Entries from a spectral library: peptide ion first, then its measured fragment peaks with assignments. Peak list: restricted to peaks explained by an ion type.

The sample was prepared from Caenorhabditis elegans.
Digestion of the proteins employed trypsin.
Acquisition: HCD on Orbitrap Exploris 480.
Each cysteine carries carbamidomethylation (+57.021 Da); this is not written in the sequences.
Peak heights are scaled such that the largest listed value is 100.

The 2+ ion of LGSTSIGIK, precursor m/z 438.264
129.101 11 y1-H2O+
130.086 4 y1-NH3+
143.117 18 a2+
145.060 1 GS internal
147.112 12 y1+
171.112 41 b2+
189.087 2 ST internal
201.122 2 SI internal
230.148 3 a3+
240.132 2 b3-H2O+
258.143 5 b3+
260.196 2 y2+
317.217 13 y3+
341.182 2 b4-H2O+
344.201 1 y7-H2O++
359.193 5 b4+
371.229 1 SIGI internal
372.716 3 y8-H2O++
418.226 1 a5+
428.211 2 b5-H2O+
430.301 5 y4+
446.223 2 b5+
517.332 11 y5+
598.312 3 b7-H2O+
618.378 9 y6+
705.407 38 y7+
744.419 13 y8-H2O+
762.424 100 y8+
Chance of being right: 99%